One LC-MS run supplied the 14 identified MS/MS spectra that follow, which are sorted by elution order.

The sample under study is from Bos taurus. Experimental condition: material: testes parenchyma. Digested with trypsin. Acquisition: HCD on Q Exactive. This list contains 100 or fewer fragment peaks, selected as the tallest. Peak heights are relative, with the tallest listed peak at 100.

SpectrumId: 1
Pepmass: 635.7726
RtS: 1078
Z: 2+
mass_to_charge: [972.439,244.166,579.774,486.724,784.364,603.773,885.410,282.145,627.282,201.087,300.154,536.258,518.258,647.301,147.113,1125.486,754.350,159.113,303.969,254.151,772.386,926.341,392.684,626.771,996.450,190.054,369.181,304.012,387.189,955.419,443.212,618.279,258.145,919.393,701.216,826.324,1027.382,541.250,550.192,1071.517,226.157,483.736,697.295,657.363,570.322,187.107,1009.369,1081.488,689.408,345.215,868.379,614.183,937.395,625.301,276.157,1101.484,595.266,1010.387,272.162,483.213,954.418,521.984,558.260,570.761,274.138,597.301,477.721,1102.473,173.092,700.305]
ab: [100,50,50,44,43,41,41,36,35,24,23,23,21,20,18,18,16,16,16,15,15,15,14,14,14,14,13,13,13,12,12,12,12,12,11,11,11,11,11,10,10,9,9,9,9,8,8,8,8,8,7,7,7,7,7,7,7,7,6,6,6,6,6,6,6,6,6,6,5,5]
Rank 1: [+42.0106]-M[+15.9949]DGHDSPQTPK
Estimated confidence: near certain
Runners-up: none found
Share of listed intensity explained: 25%
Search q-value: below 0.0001
Protein match: ATP-dependent 6-phosphofructokinase (PFKP, E1BCW3)
Labelled peaks:
ion	m/z
y1	147.11
b1	190.05
y2-H2O	226.16
y2	244.17
y3	345.22
y9++	483.74
y10++	541.25
b5-CH4SO	550.19
y5	570.32
p-CH4SO++	603.77
b5	614.18
p-H2O++	626.77
y6	657.36
b6	701.22
y7	772.39
b8	926.34
b9-H2O	1009.37
b9	1027.38
y10	1081.49

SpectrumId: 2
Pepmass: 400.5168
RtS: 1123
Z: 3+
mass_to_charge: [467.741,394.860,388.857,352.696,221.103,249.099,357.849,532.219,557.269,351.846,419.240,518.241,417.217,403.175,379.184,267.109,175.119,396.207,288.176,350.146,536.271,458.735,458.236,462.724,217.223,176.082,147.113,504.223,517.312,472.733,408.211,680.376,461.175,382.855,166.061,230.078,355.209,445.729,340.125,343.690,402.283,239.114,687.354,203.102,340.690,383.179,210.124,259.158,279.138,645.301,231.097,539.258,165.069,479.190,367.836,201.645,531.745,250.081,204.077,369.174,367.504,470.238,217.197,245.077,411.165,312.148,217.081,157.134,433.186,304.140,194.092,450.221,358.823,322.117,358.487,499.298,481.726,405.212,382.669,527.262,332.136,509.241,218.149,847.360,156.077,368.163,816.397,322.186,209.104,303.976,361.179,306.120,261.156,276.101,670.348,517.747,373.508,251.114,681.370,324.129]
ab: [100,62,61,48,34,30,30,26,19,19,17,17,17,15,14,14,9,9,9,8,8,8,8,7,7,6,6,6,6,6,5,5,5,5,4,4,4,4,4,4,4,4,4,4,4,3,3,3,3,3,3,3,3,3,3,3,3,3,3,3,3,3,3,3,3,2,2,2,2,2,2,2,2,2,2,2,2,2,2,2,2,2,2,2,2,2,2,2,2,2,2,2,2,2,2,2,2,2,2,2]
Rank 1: M[+15.9949]QDEYDRVK
Estimated confidence: very likely
Runners-up: none found
Share of listed intensity explained: 10%
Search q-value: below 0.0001
Protein match: Uncharacterized protein (IFI16, A0A3Q1MUY5)
Labelled peaks:
ion	m/z
y1	147.11
y3++	201.65
y4++	259.16
b2	276.10
y5++	340.69
p-CH4SO+++	379.18
y6-H2O++	396.21
y3	402.28
y6++	405.21
y7++	462.72
y4-H2O	499.30
y4	517.31
y8-H2O++	517.75
y8-NH3++	518.24
y5	680.38
Likely also present: RMDEISDHAK [z=3] - y2 218.15, y3 355.21, b3 403.18, y4 470.24, b4 532.22, y5 557.27, b5 645.30, y6 670.35, b7 847.36

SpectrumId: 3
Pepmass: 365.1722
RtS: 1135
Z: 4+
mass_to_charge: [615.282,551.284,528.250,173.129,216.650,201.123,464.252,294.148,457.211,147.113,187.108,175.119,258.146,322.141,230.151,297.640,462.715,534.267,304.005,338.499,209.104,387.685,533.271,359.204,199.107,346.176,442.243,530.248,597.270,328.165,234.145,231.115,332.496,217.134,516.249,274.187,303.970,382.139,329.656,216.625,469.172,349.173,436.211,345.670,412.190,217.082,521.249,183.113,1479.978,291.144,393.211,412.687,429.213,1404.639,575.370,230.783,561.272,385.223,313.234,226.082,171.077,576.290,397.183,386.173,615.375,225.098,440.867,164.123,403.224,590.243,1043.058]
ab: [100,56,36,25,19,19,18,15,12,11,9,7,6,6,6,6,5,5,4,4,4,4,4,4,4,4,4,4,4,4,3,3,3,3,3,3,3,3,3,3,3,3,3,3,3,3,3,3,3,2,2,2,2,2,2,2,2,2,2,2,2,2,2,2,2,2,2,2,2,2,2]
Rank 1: TPFTSTDEHAHSK
Estimated confidence: very likely
Runners-up: none found
Share of listed intensity explained: 9%
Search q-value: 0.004
Protein match: Centrosomal protein of 170 kDa (CEP170, A0A3Q1MBV9)
Labelled peaks:
ion	m/z
y1	147.11
b2	199.11
y2	234.15
b3-H2O	328.17
y6-H2O++	345.67
b3	346.18
y7++	412.19
b4-H2O	429.21
y4	442.24
y8++	462.72
b5-H2O	516.25

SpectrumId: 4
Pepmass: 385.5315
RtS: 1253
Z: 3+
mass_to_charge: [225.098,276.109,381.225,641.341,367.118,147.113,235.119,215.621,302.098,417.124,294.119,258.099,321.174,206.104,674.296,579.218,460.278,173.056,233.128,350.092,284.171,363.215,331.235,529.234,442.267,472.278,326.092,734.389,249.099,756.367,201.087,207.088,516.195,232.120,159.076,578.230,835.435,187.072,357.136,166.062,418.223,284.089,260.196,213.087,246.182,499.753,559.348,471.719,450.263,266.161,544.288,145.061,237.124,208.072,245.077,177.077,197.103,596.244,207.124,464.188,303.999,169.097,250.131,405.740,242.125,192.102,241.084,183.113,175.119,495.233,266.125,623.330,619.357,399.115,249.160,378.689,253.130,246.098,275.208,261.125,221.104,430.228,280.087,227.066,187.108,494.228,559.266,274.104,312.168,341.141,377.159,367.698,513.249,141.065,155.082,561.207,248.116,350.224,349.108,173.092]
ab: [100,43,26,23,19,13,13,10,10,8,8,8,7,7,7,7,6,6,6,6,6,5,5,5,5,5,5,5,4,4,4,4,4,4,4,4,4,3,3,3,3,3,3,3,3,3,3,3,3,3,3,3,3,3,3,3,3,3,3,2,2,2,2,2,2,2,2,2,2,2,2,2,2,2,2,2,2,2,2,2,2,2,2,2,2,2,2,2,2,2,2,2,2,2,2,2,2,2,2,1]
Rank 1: QHQSDVEALK
Estimated confidence: very likely
Runners-up: none found
Share of listed intensity explained: 11%
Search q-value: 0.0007
Protein match: TRIO and F-actin binding protein (TRIOBP, F6RV75)
Labelled peaks:
ion	m/z
y1	147.11
b2-H2O	248.12
b2-NH3	249.10
y2	260.20
b2	266.13
y3	331.24
b3-NH3	377.16
y4-H2O	442.27
y4	460.28
b4-NH3	464.19
y5	559.35
b5-H2O	578.23
b5-NH3	579.22
b5	596.24

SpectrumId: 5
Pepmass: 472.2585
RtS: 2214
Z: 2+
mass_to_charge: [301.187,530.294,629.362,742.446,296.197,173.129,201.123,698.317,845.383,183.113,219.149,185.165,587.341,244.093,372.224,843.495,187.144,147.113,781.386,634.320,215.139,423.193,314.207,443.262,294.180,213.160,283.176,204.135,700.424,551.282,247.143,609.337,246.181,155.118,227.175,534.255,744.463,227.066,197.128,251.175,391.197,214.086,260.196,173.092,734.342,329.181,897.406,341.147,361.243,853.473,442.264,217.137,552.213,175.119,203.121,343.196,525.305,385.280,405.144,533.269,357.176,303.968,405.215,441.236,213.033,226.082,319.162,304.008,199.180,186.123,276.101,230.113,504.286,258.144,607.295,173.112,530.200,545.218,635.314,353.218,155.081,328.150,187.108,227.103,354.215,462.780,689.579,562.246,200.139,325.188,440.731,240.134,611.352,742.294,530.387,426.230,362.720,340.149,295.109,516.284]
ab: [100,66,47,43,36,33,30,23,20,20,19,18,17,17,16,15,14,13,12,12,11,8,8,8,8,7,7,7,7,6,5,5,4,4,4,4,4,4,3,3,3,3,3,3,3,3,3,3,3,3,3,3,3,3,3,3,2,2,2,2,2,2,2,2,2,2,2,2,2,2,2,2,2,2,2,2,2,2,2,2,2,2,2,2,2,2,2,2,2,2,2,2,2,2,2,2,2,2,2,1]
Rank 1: DQLPETIK
Estimated confidence: very likely
Runners-up: none found
Share of listed intensity explained: 9%
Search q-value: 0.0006
Protein match: tRNA methyltransferase 10 homolog C (TRMT10C, Q2KI45)
Labelled peaks:
ion	m/z
y1	147.11
b2-H2O	226.08
b2-NH3	227.07
b2	244.09
y2	260.20
a3	329.18
b3-NH3	340.15
b3	357.18
y3	361.24
y5	587.34
y6	700.42
Likely also present: VTLVSAAPGK [z=2] - b2 201.12, y2 204.14, y3 301.19, b3 314.21, y4 372.22, y5 443.26, y6 530.29, y7 629.36, y8 742.45, y9 843.50

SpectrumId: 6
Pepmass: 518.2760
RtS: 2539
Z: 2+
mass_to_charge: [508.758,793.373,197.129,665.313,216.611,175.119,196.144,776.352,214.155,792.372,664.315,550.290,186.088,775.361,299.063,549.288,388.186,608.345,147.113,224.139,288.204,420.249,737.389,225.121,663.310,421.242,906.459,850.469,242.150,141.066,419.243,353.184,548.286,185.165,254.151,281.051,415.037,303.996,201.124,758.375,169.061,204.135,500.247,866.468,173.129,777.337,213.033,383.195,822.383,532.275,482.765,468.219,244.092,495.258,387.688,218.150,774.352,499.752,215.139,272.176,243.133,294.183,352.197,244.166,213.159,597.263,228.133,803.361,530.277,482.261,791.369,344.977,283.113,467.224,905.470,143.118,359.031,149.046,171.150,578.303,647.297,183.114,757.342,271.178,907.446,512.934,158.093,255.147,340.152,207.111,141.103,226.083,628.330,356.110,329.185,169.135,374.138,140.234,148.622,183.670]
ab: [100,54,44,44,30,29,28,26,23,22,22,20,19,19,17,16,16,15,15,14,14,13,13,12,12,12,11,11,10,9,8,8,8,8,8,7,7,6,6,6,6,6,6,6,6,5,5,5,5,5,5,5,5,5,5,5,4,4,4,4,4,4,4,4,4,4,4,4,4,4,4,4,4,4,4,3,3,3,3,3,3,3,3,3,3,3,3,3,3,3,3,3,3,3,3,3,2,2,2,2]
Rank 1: ANLEINYAK
Estimated confidence: very likely
Runners-up: none found
Share of listed intensity explained: 11%
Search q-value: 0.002
Protein match: Nostrin (NOSTRIN, Q2KJB5)
Labelled peaks:
ion	m/z
y1	147.11
a2	158.09
b2-NH3	169.06
b2	186.09
y2-NH3	201.12
y2	218.15
a3	271.18
y8++	482.77
y4	495.26
y5	608.35
y6	737.39
y7	850.47
Likely also present: QLQDEMLR [z=2] - y1 175.12, b2 242.15, y2 288.20, y3 419.24, y4 548.29, y5 663.31, y6 791.37

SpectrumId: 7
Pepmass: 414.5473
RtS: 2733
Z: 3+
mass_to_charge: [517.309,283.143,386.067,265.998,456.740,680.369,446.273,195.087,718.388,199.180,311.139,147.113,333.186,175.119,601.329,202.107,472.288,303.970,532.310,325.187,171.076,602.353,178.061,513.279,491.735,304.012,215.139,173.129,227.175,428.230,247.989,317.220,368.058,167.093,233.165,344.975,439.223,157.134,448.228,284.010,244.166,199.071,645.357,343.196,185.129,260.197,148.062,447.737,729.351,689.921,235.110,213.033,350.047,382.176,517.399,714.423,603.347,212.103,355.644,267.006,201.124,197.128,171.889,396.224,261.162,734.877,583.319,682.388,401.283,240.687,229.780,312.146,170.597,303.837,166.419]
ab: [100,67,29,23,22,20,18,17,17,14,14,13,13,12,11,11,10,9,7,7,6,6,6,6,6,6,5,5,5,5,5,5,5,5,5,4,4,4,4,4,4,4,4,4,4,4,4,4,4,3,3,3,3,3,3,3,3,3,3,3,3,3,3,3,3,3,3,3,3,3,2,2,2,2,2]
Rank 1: ESLGHWSQGLK
Estimated confidence: very likely
Runners-up: none found
Share of listed intensity explained: 14%
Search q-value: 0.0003
Protein match: Aprataxin (APTX, Q7YRZ2)
Labelled peaks:
ion	m/z
y1	147.11
b2-H2O	199.07
y2	260.20
y3	317.22
y7++	428.23
y8-H2O++	447.74
y8-NH3++	448.23
y8++	456.74
y9++	513.28
y5	532.31
y6	718.39
Likely also present: FYALSAR [z=2] - y1 175.12, b2 311.14, y3 333.19, b3 382.18, y4 446.27, y5 517.31, y6 680.37

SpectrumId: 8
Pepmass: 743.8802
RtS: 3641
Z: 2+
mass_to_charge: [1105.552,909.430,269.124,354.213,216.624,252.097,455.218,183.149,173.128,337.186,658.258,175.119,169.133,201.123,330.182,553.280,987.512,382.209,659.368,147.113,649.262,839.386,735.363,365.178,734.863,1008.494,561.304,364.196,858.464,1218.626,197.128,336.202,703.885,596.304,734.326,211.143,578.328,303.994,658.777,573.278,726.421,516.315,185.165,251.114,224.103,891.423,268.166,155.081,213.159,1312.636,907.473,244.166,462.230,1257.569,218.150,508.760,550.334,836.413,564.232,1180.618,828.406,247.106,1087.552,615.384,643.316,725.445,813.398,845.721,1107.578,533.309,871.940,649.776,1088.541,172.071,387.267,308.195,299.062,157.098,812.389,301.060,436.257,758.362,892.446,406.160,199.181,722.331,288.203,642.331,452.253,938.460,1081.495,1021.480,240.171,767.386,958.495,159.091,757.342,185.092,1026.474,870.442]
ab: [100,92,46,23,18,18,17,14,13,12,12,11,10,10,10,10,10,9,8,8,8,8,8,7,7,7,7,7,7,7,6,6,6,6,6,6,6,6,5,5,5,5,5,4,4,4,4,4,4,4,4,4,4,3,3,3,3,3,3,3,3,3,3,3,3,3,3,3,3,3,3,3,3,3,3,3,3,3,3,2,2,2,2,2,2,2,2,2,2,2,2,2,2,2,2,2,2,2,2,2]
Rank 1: NGPLPVPSEGSGFTK
Estimated confidence: near certain
Runners-up: none found
Share of listed intensity explained: 60%
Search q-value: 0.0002
Protein match: Proteasome adapter and scaffold protein ECM29 (ECPAS, A0A3Q1MHX1)
Labelled peaks:
ion	m/z
y1	147.11
GP internal	155.08
PS-CO internal	157.10
PV-CO internal	169.13
b2	172.07
PL-CO internal	183.15
PS internal	185.09
PV internal	197.13
PL internal	211.14
b3-H2O	251.11
b3-NH3	252.10
GPL internal	268.17
b3	269.12
PLP internal	308.20
a4	354.21
b4-H2O	364.20
b4-NH3	365.18
b4	382.21
y4	452.25
y9++	455.22
b5-NH3	462.23
a6	550.33
y11++	553.28
b6-NH3	561.30
b6	578.33
y6	596.30
p-NH3++	735.36
y8	812.39
y9-H2O	891.42
y9	909.43
y10	1008.49
y11-H2O	1087.55
y11	1105.55
y12	1218.63

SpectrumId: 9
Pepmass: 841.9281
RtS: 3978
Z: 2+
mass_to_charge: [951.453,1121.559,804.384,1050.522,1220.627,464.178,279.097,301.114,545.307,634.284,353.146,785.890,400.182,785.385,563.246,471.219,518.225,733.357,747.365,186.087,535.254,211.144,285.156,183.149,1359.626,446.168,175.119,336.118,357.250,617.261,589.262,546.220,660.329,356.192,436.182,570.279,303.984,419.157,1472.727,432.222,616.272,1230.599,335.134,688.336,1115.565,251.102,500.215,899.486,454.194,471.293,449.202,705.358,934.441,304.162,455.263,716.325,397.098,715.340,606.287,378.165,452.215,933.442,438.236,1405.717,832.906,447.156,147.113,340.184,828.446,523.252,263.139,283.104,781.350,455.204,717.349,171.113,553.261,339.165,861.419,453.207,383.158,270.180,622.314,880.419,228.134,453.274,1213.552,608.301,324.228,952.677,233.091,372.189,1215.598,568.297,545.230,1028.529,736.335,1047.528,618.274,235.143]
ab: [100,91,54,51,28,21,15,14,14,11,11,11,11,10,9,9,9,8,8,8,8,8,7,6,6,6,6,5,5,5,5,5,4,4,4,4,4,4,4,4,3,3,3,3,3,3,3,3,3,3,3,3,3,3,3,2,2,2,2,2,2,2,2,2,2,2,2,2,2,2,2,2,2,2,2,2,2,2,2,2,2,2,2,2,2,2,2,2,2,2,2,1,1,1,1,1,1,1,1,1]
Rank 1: IPIEDSEAEEVNPLK
Estimated confidence: very likely
Runners-up: none found
Share of listed intensity explained: 9%
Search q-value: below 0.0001
Protein match: Elongator complex protein 1 (ELP1, E1BBQ3)
Labelled peaks:
ion	m/z
y1	147.11
a2	183.15
b2	211.14
b3	324.23
y3	357.25
b4	453.27
y4	471.29
b5	568.30
y14++	785.39
y14++ M+1	785.89
y7	828.45
y8	899.49
y9	1028.53
y10	1115.57
y11-NH3	1213.55
y12	1359.63
Likely also present: YDGQVAVFGSDLQER [z=2] - y1 175.12, b2 279.10, y2 304.16, b3 336.12, y3 432.22, b4 464.18, y4 545.31, b5 563.25, b6 634.28, y5 660.33, b7 733.36, y6 747.37, y7 804.38, b8 880.42, y8 951.45, y9 1050.52, y10 1121.56, y11 1220.63

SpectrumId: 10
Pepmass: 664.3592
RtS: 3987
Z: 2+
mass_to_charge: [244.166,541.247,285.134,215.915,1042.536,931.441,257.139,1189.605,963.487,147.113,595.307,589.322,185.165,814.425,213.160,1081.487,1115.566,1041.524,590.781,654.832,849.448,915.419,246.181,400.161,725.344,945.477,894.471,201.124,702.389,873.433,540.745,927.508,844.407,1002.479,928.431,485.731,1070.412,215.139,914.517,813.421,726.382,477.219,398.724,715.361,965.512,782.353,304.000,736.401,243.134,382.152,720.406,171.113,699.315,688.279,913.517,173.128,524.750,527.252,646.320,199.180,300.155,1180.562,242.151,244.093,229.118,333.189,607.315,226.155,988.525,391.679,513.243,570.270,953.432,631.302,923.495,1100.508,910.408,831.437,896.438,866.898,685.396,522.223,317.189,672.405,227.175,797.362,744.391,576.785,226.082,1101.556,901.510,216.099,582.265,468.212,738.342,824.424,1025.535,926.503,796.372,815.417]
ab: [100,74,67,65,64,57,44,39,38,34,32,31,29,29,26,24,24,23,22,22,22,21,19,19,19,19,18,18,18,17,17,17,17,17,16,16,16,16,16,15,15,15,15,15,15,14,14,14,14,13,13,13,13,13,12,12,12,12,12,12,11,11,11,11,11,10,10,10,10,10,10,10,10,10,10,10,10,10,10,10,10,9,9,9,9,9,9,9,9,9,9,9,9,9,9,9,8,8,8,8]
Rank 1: VLLEELANSDPK
Estimated confidence: near certain
Runners-up: none found
Share of listed intensity explained: 16%
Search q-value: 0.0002
Protein match: Lysine demethylase 2A (KDM2A, A0A3Q1M3M3)
Labelled peaks:
ion	m/z
y1	147.11
a2	185.17
b2	213.16
y2-H2O	226.16
y2	244.17
y6	631.30
y7-H2O	726.38
y7	744.39
y8	873.43
y9	1002.48
y10	1115.57
Likely also present: GHVFEETQVAGTPM[+15.9949]FVVK [z=3] - y2 246.18, b5 570.27, b6 699.32, y8 894.47, y9 965.51

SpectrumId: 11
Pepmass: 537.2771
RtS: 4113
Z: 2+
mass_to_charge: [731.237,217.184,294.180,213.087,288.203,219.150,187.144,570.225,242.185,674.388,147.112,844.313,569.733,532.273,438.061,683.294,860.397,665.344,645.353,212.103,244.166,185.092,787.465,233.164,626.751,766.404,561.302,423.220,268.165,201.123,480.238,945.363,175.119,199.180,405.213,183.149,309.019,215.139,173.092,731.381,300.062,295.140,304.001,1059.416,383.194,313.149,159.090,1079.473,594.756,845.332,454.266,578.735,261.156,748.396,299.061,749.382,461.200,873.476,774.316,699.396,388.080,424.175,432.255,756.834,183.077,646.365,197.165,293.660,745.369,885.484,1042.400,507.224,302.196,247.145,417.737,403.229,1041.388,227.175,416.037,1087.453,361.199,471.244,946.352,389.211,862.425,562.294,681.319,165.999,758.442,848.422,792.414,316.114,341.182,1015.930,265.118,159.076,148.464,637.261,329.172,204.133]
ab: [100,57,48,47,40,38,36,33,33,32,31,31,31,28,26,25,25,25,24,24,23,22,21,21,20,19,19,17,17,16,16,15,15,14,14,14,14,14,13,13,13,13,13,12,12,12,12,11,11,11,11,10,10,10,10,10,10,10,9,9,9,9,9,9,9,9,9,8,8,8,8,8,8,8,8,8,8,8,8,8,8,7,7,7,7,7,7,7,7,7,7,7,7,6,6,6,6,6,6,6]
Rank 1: EADLLEDIR
Estimated confidence: very likely
Runners-up: none found
Share of listed intensity explained: 10%
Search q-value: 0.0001
Protein match: ArfGAP with RhoGAP domain, ankyrin repeat and PH domain 3 (FCHSD1, A0ABI0NV50)
Labelled peaks:
ion	m/z
a2	173.09
y1	175.12
b2-H2O	183.08
y2	288.20
b3	316.11
y3	403.23
y4	532.27
y5	645.35
y6	758.44
y7	873.48

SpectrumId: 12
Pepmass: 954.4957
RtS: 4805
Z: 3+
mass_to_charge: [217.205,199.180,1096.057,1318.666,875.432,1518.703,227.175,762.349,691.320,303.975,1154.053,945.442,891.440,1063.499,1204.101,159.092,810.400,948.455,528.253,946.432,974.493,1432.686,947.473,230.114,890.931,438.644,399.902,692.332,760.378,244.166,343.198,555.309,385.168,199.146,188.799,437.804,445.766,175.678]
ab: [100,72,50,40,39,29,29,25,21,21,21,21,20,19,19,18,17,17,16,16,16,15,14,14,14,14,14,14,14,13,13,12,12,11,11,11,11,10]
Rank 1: LITGATNPTVLYVSGGNTQVIAYSEHR
Estimated confidence: very likely
Runners-up: none found
Share of listed intensity explained: 41%
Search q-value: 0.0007
Protein match: tRNA N6-adenosine threonylcarbamoyltransferase (OSGEP, Q0VCI1)
Labelled peaks:
ion	m/z
a2	199.18
b2	227.18
TGA internal	230.11
ITGA internal	343.20
y4	528.25
y5	691.32
y6	762.35
y7	875.43
y16++	890.93
y16++ M+1	891.44
y17++	947.47
y8	974.49
y20++	1096.06

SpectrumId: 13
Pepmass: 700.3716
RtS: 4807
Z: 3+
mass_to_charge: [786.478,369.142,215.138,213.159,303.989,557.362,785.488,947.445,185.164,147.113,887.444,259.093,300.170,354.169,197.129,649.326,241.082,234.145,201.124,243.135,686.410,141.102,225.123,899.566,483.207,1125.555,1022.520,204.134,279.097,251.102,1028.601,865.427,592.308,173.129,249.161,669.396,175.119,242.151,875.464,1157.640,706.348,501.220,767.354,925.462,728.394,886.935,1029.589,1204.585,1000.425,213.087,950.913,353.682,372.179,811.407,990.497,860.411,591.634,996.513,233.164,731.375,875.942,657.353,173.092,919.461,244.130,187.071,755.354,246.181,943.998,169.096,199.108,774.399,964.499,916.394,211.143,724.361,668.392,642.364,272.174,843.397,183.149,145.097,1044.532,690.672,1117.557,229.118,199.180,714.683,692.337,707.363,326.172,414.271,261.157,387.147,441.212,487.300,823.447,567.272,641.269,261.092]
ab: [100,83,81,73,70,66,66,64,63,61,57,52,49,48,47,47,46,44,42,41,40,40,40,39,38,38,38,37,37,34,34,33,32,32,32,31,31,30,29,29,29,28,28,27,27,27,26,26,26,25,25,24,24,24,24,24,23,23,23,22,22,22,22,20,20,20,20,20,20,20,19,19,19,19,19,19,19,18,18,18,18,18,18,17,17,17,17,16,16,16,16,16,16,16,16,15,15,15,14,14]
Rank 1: TAAPVITLQSGLSEDEALQR
Estimated confidence: very likely
Runners-up: none found
Share of listed intensity explained: 8%
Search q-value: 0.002
Protein match: ZFAND2B protein (ZFAND2B, A6H743)
Labelled peaks:
ion	m/z
a2	145.10
b2	173.09
y1	175.12
b3	244.13
y4	487.30
y6	731.38
y7	860.41
y8	947.45
y10	1117.56
y11	1204.59

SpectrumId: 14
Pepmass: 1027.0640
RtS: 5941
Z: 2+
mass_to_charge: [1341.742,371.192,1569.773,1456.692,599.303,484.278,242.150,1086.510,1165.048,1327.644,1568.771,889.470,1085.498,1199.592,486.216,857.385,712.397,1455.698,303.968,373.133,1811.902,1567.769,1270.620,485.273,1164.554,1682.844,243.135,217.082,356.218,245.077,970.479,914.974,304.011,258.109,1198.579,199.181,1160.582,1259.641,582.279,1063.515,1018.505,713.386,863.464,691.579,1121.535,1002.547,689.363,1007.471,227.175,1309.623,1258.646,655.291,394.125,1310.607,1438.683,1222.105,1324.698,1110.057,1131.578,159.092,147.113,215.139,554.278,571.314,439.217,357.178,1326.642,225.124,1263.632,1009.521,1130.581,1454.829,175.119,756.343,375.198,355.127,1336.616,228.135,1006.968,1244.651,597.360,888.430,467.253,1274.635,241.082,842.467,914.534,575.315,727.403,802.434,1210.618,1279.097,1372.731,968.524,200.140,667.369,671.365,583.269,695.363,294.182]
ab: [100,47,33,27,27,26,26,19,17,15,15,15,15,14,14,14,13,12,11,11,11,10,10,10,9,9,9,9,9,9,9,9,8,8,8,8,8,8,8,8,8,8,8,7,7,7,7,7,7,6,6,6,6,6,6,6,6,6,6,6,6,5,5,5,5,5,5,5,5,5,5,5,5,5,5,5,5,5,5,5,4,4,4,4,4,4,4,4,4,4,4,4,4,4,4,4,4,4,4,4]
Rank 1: IIEENIPELLSLNLSNNK
Estimated confidence: near certain
Runners-up: none found
Share of listed intensity explained: 29%
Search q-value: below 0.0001
Protein match: Nuclear RNA export factor 1 (NXF1, Q1RMS5)
Labelled peaks:
ion	m/z
y1	147.11
a2	199.18
b2	227.18
EEN-H2O internal	355.13
b3	356.22
ENI internal	357.18
EEN internal	373.13
y3	375.20
b4-H2O	467.25
IEEN internal	486.22
y5	575.32
b5-NH3	582.28
b5	599.30
y12++	671.37
y6	689.36
b6-NH3	695.36
b6	712.40
y7	802.43
y8	889.47
y9	1002.55
y12-NH3	1324.70
y12	1341.74
y13	1454.83